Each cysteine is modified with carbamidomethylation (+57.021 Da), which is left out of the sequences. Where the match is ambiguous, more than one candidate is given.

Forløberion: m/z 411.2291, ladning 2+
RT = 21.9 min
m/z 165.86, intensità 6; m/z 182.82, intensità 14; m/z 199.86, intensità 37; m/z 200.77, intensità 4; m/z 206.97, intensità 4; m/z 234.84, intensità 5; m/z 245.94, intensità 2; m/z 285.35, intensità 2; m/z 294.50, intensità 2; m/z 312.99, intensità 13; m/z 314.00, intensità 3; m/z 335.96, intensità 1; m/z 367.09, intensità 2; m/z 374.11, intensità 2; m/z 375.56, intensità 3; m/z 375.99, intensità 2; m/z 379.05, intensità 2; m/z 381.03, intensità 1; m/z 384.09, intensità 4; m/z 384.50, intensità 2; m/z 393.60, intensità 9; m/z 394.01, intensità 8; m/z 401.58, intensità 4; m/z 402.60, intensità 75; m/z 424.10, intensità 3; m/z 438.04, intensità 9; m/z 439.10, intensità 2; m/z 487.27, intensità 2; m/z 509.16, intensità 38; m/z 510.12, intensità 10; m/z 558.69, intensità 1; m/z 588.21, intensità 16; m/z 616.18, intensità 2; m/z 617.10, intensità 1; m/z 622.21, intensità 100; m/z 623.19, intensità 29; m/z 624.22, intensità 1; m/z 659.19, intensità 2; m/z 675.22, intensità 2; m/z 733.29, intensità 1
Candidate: AQLAGYAK - very strong
Modified residues: none
Error: -0.8 ppm
Explained intensity: 63%
Stretches of unproven order: Y6-A7
Marked peaks: b2-NH3 (182.82), b2 (199.86), b3 (312.99), b4-NH3 (367.09), y7²⁺ (375.56), y3 (381.03), b4 (384.09), b5-NH3 (424.10), y4 (438.04), y4 M+1 (439.10), y5 (509.16), y5 M+1 (510.12), y6 (622.21), y6 M+1 (623.19), b7 (675.22)

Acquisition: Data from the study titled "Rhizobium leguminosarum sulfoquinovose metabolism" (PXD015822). The sample analysed here came from Rhizobium cf. leguminosarum. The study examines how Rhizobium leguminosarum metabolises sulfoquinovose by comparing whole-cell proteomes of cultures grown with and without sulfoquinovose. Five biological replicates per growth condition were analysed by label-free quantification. Digest: trypsin. Fragmentation was carried out by CID, with LTQ Orbitrap Elite as the instrument. Low-resolution MS/MS; allow 0.5 m/z on fragment masses.